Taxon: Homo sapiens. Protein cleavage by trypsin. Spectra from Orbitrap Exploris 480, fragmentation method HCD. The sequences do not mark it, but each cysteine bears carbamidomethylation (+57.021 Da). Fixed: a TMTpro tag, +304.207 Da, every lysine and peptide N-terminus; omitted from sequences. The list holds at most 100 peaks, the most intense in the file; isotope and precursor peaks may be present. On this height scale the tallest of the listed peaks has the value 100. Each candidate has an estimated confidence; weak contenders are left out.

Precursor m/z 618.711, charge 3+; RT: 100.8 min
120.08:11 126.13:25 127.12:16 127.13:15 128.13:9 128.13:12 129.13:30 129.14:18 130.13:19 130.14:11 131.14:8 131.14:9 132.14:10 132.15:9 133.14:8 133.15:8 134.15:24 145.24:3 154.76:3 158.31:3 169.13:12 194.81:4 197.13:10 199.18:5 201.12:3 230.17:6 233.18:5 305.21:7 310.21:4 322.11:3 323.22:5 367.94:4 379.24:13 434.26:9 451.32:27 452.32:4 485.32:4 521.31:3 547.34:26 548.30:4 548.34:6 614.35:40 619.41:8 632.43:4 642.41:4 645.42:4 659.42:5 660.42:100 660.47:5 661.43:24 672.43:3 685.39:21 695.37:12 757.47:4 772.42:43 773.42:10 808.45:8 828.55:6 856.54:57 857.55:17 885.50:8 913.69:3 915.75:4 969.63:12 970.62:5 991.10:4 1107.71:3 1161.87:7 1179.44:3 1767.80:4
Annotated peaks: [(451.32, "y1"), (614.35, "y2"), (685.39, "y3"), (772.42, "y4"), (885.50, "y5"), (434.26, "b1"), (547.34, "b2"), (660.42, "b3"), (757.47, "b4"), (856.54, "b5"), (969.63, "b6"), (642.41, "b3-H2O"), (632.43, "a3"), (828.55, "a5"), (169.13, "internal-PV-CO"), (197.13, "internal-PV"), (201.12, "internal-IS"), (310.21, "internal-LPV"), (322.11, "internal-SAM(+31.99)"), (305.21, "intact tag"), (126.13, "reporter ion"), (127.12, "reporter ion"), (127.13, "reporter ion"), (128.13, "reporter ion"), (128.13, "reporter ion"), (129.13, "reporter ion"), (129.14, "reporter ion"), (130.13, "reporter ion"), (130.14, "reporter ion"), (131.14, "reporter ion"), (131.14, "reporter ion"), (132.14, "reporter ion"), (132.15, "reporter ion"), (133.14, "reporter ion"), (133.15, "reporter ion"), (134.15, "reporter ion"), (452.32, "y1 M+1"), (548.34, "b2 M+1"), (661.43, "b3 M+1"), (773.42, "y4 M+1"), (857.55, "b5 M+1"), (970.62, "b6 M+1")]
Plausible peptides:
* ELLPVLISAM(+31.99)K (0.90)
Modifications: dioxidation on M10 | Formula: C72[13C]14H150N14[15N]4O23S | Monoisotopic mass: 1853.1193 Da | Explained intensity: 83% | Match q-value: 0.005 | Protein match: Vinculin (VCL, P18206) | Species: Homo sapiens | Precursor neutral mass: 1853.111 Da | Order taken from the database: none